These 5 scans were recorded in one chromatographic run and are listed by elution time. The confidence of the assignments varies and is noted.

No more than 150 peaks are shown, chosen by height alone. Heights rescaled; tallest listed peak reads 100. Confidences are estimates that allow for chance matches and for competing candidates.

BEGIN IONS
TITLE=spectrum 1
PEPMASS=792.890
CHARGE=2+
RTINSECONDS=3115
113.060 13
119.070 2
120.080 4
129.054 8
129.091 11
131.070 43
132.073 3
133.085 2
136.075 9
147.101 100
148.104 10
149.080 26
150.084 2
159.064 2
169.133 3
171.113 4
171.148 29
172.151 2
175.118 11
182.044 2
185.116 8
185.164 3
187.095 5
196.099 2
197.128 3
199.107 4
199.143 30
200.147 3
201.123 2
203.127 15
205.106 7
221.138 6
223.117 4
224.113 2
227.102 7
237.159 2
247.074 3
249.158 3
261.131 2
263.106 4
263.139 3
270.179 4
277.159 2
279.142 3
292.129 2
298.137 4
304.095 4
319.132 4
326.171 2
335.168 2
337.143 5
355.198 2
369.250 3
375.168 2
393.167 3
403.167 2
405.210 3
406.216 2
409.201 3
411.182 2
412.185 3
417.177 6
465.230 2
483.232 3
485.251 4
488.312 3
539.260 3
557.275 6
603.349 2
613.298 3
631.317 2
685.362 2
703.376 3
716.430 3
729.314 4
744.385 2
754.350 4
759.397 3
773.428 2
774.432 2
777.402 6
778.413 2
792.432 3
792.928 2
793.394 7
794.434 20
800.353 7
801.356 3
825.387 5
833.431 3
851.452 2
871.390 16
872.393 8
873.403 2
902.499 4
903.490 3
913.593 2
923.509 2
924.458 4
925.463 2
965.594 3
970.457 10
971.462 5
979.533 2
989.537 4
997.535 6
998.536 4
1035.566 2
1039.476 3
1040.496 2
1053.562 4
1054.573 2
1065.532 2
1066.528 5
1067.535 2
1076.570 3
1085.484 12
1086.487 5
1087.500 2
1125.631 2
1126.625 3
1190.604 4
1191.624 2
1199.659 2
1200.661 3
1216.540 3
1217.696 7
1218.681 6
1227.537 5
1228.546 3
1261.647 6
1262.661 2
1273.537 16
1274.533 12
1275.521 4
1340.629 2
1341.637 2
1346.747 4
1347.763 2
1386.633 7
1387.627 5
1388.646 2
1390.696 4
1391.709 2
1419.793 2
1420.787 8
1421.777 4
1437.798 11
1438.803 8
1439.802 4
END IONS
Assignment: VVIGMDVAAS(fo)EFYR
Estimated probability: 0.90
Calculated monoisotopic mass: 1583.7654 Da
Bonds covered: 10 of 13
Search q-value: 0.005
Measured neutral mass: 1583.765 Da
Order not shown by the fragments: S10-E11, F12-Y13
Interpreted peaks:
175.12	y1 +R
485.25	y3 +FY
729.31	y5 +S(fo)E
800.35	y6 +A
871.39	y7 +A
970.46	y8 +V
1085.48	y9 +D
1273.54	y11 +GM
1386.63	y12 +I
199.14	b2 +VV
369.25	b4 +IG
171.15	a2
270.18	internal-VIG
304.10	internal-GMD
417.18	internal-IGMD
120.08	imm(F)
136.08	imm(Y)
172.15	a2 M+1
200.15	b2 M+1
801.36	y6 M+1
872.39	y7 M+1
873.40	y7 M+2
971.46	y8 M+1
1086.49	y9 M+1
1087.50	y9 M+2
1274.53	y11 M+1
1387.63	y12 M+1

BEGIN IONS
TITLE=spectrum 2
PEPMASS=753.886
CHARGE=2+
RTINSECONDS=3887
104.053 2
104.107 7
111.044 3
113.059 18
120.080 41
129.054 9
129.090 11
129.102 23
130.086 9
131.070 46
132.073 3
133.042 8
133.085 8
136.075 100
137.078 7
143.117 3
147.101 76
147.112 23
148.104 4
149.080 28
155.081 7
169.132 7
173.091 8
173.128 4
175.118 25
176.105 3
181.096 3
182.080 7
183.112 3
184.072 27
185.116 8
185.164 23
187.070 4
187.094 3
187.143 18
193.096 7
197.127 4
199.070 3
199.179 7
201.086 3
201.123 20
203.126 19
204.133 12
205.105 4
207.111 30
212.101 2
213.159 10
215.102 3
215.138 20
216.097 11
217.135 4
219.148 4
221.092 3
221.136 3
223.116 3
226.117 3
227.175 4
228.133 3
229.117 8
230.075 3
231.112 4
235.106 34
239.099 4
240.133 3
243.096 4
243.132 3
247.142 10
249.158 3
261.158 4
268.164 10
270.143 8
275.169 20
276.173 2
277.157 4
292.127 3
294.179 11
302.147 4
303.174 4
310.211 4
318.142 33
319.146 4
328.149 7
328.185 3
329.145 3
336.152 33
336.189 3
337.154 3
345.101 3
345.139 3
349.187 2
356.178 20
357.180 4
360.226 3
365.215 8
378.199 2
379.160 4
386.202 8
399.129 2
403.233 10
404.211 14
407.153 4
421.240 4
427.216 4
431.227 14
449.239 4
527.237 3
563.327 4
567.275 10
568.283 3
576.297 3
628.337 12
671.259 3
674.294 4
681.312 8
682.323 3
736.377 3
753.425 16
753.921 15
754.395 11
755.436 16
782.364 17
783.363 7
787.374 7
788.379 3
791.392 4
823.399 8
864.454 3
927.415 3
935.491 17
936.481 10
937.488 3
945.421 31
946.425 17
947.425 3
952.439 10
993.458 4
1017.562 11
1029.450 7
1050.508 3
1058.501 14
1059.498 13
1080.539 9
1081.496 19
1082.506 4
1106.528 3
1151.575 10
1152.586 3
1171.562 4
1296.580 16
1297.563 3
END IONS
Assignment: (fo)-DVIATDKEEIAFK
Estimated probability: 0.30
Not ruled out: other [0.70]
Measured neutral mass: 1505.757 Da
Interpreted peaks:
147.11	y1 +K
294.18	y2 +F
365.22	y3 +A
736.38	y6 +EEI
1080.54	y9 +TDK
1151.58	y10 +A
576.30	y10²⁺
243.10	b2 +(fo)-DV
356.18	b3 +I
427.22	b4 +A
129.10	y1-H2O
130.09	y1-NH3
277.16	y2-NH3
215.10	a2
328.19	a3
120.08	imm(F)
357.18	b3 M+1
1152.59	y10 M+1

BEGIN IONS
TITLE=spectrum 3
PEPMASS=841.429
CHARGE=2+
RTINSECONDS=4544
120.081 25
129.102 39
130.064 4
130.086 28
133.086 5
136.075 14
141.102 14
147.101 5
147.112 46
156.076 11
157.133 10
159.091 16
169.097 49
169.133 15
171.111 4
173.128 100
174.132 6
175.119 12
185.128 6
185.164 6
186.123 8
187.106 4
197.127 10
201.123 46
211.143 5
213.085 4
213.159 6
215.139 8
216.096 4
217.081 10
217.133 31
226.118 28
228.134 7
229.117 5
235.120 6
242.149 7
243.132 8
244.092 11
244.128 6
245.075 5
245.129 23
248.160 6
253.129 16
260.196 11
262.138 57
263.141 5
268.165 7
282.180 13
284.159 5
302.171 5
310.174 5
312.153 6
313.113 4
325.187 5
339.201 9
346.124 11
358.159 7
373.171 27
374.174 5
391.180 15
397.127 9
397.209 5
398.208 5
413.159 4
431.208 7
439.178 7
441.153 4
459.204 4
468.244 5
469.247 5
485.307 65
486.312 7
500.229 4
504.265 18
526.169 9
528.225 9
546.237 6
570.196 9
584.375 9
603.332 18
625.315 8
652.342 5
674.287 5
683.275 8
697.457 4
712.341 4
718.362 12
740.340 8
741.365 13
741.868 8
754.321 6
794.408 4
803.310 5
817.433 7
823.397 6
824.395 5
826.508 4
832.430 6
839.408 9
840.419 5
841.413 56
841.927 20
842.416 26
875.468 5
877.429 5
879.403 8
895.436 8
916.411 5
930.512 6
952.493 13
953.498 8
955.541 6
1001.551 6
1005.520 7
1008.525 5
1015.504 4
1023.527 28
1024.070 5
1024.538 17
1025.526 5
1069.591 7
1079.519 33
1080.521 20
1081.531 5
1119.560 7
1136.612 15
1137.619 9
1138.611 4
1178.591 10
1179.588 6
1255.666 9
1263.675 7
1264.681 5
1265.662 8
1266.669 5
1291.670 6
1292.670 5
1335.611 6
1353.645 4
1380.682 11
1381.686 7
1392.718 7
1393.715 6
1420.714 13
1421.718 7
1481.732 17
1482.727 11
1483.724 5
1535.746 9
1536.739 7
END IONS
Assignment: SLTDELALVDVLEDK and a sodium ion in place of a proton (+21.982 Da), position not fixed by the fragments
Estimated probability: 0.90
Measured neutral mass: 1680.843 Da
Interpreted peaks:
147.11	y1 +K
262.14	y2 +D
391.18	y3 +E
504.27	y4 +L
603.33	y5 +V
740.34	y6 +D(na)
839.41	y7 +V
952.49	y8 +L
1023.53	y9 +A
1136.61	y10 +L
1265.66	y11 +E
1380.68	y12 +D
1481.73	y13 +T
741.37	y13²⁺
201.12	b2 +SL
302.17	b3 +T
546.24	b5 +DE
1079.52	b10
1178.59	b11 +V
1291.67	b12 +L
1420.71	b13 +E
1535.75	b14 +D
129.10	y1-H2O
130.09	y1-NH3
244.13	y2-H2O
373.17	y3-H2O
1005.52	y9-H2O
284.16	b3-H2O
528.23	b5-H2O
712.34	b7-H2O
173.13	a2
1263.68	a12
1392.72	a13
157.13	internal-LA-CO
185.13	internal-LA
185.16	internal-LV-CO
197.13	internal-LT-H2O
213.16	internal-LV
215.14	internal-LT
217.08	internal-TD
243.13	internal-EL
245.08	internal-DE
346.12	internal-TDE
358.16	internal-DEL
459.20	internal-LTDE
174.13	a2 M+1
263.14	y2 M+1
374.17	y3-H2O M+1
741.87	y13²⁺ M+1
953.50	y8 M+1
1024.54	y9 M+1
1080.52	b10 M+1
1081.53	b10 M+2
1137.62	y10 M+1
1179.59	b11 M+1
1264.68	a12 M+1
1266.67	y11 M+1
1292.67	b12 M+1
1381.69	y12 M+1
1393.72	a13 M+1
1421.72	b13 M+1
1482.73	y13 M+1
1483.72	y13 M+2
1536.74	b14 M+1

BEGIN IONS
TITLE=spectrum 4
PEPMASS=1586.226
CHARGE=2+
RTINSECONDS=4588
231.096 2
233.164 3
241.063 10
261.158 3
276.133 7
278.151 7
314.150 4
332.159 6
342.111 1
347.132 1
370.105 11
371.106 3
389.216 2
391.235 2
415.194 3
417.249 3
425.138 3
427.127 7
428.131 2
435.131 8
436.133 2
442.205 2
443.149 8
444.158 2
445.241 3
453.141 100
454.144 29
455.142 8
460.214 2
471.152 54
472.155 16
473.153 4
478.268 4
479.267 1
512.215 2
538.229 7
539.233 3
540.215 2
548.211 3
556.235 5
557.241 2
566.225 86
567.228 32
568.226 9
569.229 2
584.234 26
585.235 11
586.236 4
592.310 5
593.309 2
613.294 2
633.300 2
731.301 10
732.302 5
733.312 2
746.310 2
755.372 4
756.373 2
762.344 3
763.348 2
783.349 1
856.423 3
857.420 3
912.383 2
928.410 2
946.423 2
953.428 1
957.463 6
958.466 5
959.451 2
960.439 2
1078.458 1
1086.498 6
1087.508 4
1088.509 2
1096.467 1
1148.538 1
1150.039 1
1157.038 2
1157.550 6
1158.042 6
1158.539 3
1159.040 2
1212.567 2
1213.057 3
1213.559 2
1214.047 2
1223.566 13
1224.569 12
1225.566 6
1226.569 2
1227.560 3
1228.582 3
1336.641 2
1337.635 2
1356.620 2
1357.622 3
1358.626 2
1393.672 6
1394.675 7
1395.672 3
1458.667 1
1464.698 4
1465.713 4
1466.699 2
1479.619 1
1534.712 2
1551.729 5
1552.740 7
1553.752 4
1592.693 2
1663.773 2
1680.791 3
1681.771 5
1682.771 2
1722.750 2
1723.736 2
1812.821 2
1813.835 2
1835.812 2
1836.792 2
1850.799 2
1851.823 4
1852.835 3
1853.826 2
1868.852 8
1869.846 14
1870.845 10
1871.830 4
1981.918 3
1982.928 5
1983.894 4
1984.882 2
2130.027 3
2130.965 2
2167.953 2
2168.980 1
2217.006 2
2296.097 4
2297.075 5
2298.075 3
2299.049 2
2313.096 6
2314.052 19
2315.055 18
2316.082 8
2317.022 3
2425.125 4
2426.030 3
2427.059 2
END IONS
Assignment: C(pyrocam)PETLFQPSFIGMESAGIHETTYNSIMK
Estimated probability: 0.70
Not ruled out: other [0.30]
Measured neutral mass: 3170.437 Da
Interpreted peaks:
278.15	y2 +MK
391.24	y3 +I
478.27	y4 +S
592.31	y5 +N
755.37	y6 +Y
856.42	y7 +T
957.46	y8 +T
1086.50	y9 +E
1223.57	y10 +H
1336.64	y11 +I
1393.67	y12 +G
1464.70	y13 +A
1551.73	y14 +S
1680.79	y15 +E
1868.85	y17 +GM
1981.92	y18 +I
2313.10	y21 +PSF
1157.04	y21²⁺
241.06	b2 +C(pyrocam)P
370.11	b3 +E
471.15	b4 +T
584.23	b5 +L
731.30	b6 +F
1835.81	b17
1534.71	y14-NH3
1663.77	y15-NH3
1850.80	y17-H2O
1851.82	y17-NH3
1148.54	y21-NH3²⁺
1212.57	y22-NH3²⁺
453.14	b4-H2O
566.23	b5-H2O
342.11	a3
231.10	internal-ET
233.16	internal-LF-CO
261.16	internal-LF
276.13	internal-FQ
314.15	internal-PSF-H2O
332.16	internal-PSF
389.22	internal-LFQ
445.24	internal-PSFI
460.21	internal-FQPS
633.30	internal-PSFIGM
371.11	b3 M+1
454.14	b4-H2O M+1
472.16	b4 M+1
479.27	y4 M+1
567.23	b5-H2O M+1
568.23	b5-H2O M+2
569.23	b5-H2O M+3
585.24	b5 M+1
586.24	b5 M+2
593.31	y5 M+1
732.30	b6 M+1
733.31	b6 M+2
756.37	y6 M+1
857.42	y7 M+1
958.47	y8 M+1
1087.51	y9 M+1
1088.51	y9 M+2
1224.57	y10 M+1
1225.57	y10 M+2
1226.57	y10 M+3
1337.64	y11 M+1
1394.68	y12 M+1
1395.67	y12 M+2
1465.71	y13 M+1
1552.74	y14 M+1
1553.75	y14 M+2
1852.84	y17-NH3 M+1
1853.83	y17-NH3 M+2
1869.85	y17 M+1
1870.85	y17 M+2
1982.93	y18 M+1

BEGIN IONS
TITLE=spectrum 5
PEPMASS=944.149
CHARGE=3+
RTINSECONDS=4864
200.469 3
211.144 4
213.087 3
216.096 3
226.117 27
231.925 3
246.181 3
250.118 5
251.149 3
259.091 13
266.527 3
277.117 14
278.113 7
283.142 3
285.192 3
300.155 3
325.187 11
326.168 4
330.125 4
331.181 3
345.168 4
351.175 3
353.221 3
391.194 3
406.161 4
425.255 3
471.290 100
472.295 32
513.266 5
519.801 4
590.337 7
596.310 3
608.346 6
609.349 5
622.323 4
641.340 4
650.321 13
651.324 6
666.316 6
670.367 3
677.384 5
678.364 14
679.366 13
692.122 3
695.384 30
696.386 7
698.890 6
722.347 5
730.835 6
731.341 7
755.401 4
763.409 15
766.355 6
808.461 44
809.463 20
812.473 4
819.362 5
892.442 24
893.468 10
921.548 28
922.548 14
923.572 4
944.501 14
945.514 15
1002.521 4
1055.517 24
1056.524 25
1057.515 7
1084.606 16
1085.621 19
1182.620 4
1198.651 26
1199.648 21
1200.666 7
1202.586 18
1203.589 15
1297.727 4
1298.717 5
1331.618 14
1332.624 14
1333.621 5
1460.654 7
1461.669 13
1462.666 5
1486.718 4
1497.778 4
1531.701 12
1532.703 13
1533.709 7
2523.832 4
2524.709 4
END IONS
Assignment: GIENVHLEYFEEAVNYLLSHPQVK at M+2
Estimated probability: 0.99
Calculated monoisotopic mass: 2827.4181 Da
Bonds covered: 18 of 23
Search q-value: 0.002
Measured neutral mass: 2829.425 Da (M+2 peak)
Order not shown by the fragments: G1-E3, N4-V5, P21-Q22, V23-K24
Interpreted peaks:
246.18	y2 +VK
471.29	y4 +PQ
608.35	y5 +H
695.38	y6 +S
808.46	y7 +L
921.55	y8 +L
1084.61	y9 +Y
1198.65	y10 +N
1297.73	y11 +V
1497.78	y13 +EA
300.16	b3 +GIE
513.27	b5 +NV
650.32	b6 +H
763.41	b7 +L
892.44	b8 +E
1055.52	b9 +Y
1202.59	b10 +F
1331.62	b11 +E
666.32	b11²⁺
1460.65	b12 +E
730.84	b12²⁺
1531.70	b13 +A
766.36	b13²⁺
678.36	y6-NH3
226.12	internal-PQ
250.12	internal-NY-CO
251.15	internal-HL
259.09	internal-EE
277.12	internal-FE
278.11	internal-NY
325.19	internal-PQV
351.18	internal-NVH
391.19	internal-NYL
406.16	internal-FEE
472.30	y4 M+1
609.35	y5 M+1
651.32	b6 M+1
679.37	y6-NH3 M+1
696.39	y6 M+1
731.34	b12²⁺ M+1
809.46	y7 M+1
922.55	y8 M+1
1056.52	b9 M+1
1199.65	y10 M+1
1203.59	b10 M+1
1332.62	b11 M+1
1333.62	b11 M+2
1461.67	b12 M+1
1462.67	b12 M+2
1532.70	b13 M+1
1533.71	b13 M+2

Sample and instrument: Organism of origin: Sus scrofa domesticus. The study asks whether oxygen availability controls OXPHOS enzyme assembly and activity in subsarcolemmal and interfibrillar cardiac mitochondria. Piglets were ventilated under normobaric (control) or hyperbaric hyperoxic (HBO) conditions for 240 min. This dataset is a full tissue proteome of heart tissue, split into a Triton-insoluble myofilament pellet and a soluble supernatant, used to check for general tissue remodeling. Recorded for this sample: material: heart tissue (left ventricle); treatment: control (normobaric ventilation); extract: Triton X-100 insoluble pellet (myofilaments). Digested with trypsin. Peptides were fragmented with HCD and the spectra were recorded on Q Exactive.